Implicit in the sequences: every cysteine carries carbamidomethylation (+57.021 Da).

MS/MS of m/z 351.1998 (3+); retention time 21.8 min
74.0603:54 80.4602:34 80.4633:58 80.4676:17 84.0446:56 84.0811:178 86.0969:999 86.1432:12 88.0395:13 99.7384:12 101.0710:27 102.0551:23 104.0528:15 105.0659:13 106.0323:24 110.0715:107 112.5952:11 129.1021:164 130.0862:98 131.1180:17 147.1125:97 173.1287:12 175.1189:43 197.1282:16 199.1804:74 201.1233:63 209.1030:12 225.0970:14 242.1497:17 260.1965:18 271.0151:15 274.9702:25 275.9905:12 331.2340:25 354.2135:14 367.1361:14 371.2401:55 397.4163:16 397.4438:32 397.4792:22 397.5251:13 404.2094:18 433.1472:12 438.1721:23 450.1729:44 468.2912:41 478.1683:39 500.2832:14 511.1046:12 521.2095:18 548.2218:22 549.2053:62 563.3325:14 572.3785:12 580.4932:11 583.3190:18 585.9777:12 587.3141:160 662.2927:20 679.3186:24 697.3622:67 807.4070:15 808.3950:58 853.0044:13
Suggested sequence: IIQNDHALK
Match confidence: 99%
Mods: none; Elemental formula: C46H78N14O14; Backbone bonds with an ion: 6 of 8; Protein match: Uncharacterized protein (A0A5K4F4Q6)
Identified fragments: y1 at 147.1125 | y1++ at 74.0603 | y2 at 260.1965 | y3 at 331.2340 | y4 at 468.2912 | y5 at 583.3190 | y6 at 697.3622 | y1-H2O at 129.1021 | y1-NH3 at 130.0862 | y7-H2O at 807.4070 | y7-NH3 at 808.3950 | y7-H2O++ at 404.2094 | a2 at 199.1804 | internal-HA at 209.1030 | internal-IQ at 242.1497 | internal-NDH at 367.1361 | internal-NDHA at 438.1721 | Q-NH3 immonium at 84.0446 | K-NH3 immonium at 84.0811 | L/I immonium at 86.0969 | D immonium at 88.0395 | Q immonium at 101.0710 | H immonium at 110.0715

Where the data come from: In terms of species, the sample is from Schistosoma mansoni. The sample: material: esophageal fragment of adult worm; time: adult, 45 days after mouse infection. Proteins were cut into peptides with trypsin. The peptides were measured on Q Exactive HF.